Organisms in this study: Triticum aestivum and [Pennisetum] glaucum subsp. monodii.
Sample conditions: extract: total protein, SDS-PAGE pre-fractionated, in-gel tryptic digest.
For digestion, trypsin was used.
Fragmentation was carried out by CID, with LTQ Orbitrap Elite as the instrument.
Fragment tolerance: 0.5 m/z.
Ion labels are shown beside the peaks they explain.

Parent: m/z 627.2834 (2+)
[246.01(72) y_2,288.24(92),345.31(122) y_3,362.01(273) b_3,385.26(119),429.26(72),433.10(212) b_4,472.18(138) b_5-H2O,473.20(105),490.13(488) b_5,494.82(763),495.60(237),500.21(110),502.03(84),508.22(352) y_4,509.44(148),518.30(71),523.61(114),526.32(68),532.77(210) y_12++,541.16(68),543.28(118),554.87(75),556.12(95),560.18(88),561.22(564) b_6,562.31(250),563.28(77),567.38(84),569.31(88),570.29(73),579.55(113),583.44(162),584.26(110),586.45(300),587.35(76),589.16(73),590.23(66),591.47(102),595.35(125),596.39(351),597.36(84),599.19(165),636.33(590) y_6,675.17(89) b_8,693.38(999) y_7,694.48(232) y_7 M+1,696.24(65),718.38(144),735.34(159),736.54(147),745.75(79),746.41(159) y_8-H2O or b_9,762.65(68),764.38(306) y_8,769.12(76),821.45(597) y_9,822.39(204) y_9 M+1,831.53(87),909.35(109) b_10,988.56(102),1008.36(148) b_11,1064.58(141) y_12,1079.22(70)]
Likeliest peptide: (ac)-M(ox)DGAGAGGAYVAR (confident)
Monoisotopic mass: 1252.5506 Da; Mass error: +1.3 ppm; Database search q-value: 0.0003; Measured neutral mass: 1252.552 Da; Order taken from the database: D2-G3, A12-R13